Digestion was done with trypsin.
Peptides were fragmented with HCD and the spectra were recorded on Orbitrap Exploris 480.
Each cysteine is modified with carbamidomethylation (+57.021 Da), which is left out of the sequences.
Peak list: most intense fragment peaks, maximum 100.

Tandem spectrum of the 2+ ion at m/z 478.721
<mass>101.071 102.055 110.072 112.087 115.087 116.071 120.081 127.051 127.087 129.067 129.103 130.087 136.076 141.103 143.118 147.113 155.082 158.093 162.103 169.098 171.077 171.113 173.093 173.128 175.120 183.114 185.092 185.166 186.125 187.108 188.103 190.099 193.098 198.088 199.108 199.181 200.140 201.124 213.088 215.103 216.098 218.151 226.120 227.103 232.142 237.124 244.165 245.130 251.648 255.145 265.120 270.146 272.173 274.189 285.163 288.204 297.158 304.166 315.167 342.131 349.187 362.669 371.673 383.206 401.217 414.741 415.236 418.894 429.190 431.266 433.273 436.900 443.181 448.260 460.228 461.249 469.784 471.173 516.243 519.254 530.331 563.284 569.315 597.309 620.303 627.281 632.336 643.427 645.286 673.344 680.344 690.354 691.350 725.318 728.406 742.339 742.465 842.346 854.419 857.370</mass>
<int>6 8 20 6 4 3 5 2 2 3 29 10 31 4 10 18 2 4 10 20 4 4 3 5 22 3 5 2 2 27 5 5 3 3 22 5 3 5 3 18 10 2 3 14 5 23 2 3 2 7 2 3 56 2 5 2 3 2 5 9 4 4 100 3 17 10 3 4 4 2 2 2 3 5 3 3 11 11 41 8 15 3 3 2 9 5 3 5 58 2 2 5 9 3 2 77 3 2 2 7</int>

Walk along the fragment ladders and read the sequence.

Neutral mass 955.427 Da (precursor m/z 478.721, 2+).

y ions read from the C-terminal end; the starting point is water plus a proton (19.018):
y1 175.120: +156.102 = R
y2 272.173: +97.053 = P
y3 401.217: +129.044 = E
y4 516.243: +115.026 = D
y5 645.286: +129.043 = E
y6 742.339: +97.053 = P
y7 857.370: +115.031 = D
Last y ion to MH+: 99.06 = V

We match the spectrum to VDPEDEPR, calculated mass 955.425 Da.

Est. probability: 0.99
Ion assignments: {"102.055": "immonium E", "112.087": "immonium R-NH3", "158.093": "y(1)-NH3", "175.120": "y(1)", "185.092": "internal-DP-CO", "187.108": "a(2)", "199.108": "internal-PE-CO", "213.088": "internal-DP", "215.103": "b(2)", "227.103": "internal-PE", "255.145": "y(2)-NH3", "272.173": "y(2)", "342.131": "internal-DPE", "362.669": "y(6)-H2O 2+", "371.673": "y(6) 2+", "383.206": "y(3)-H2O", "401.217": "y(3)", "429.190": "y(7) 2+", "471.173": "internal-PEDE", "516.243": "y(4)", "627.281": "y(5)-H2O", "645.286": "y(5)", "725.318": "y(6)-NH3", "742.339": "y(6)", "857.370": "y(7)"}